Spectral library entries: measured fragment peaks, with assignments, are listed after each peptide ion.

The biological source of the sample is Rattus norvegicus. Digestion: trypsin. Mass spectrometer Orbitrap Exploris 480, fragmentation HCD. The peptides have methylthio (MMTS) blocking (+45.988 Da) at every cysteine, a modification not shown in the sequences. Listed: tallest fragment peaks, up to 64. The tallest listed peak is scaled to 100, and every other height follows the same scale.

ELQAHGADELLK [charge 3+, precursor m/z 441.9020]
[110.071, 15] <imm H>|[120.081, 6]|[129.066, 9] <GA internal>
[129.102, 19] <y1-H2O>|[130.086, 18] <y1-NH3>|[136.076, 4]
[141.066, 7]|[147.113, 40] <y1>|[166.087, 4]
[173.129, 3]|[181.108, 3] <AH-CO internal>|[182.092, 3]
[197.128, 100]|[199.072, 3]|[200.103, 4] <QA internal>
[209.103, 18] <AH internal>|[215.139, 18] <a2>|[225.123, 19] <b2-H2O>
[242.151, 4] <LQ internal>|[245.131, 4]|[247.110, 3]
[260.196, 13] <y2>|[269.656, 3]|[292.141, 4]
[294.181, 8]|[314.144, 3]|[320.136, 8]
[337.160, 4] <QAH internal>|[353.182, 8] <b3-H2O>|[373.281, 6] <y3>
[377.157, 3]|[381.151, 3] <HGAD internal>|[425.178, 4]
[432.718, 13]|[433.212, 9]|[459.736, 12]
[477.256, 30] <y9++>|[484.314, 3] <y4-H2O>|[486.218, 4]
[502.319, 7] <y4>|[523.271, 4]|[523.766, 10]
[532.280, 22] <y10-H2O++>|[532.773, 85] <y10-NH3++>|[533.374, 3]
[538.302, 12]|[541.285, 16] <y10++>|[563.223, 7]
[581.241, 3]|[597.829, 4] <y11++>|[617.351, 6] <y5>
[623.282, 5]|[635.357, 5]|[688.393, 4] <y6>
[692.262, 13]|[694.314, 7]|[736.366, 3]
[745.408, 35] <y7>|[804.372, 4]|[805.346, 16] <b8-NH3>
[822.374, 4] <b8>|[882.469, 5] <y8>|[918.442, 6]
[935.467, 4]
Chance of being right: 99%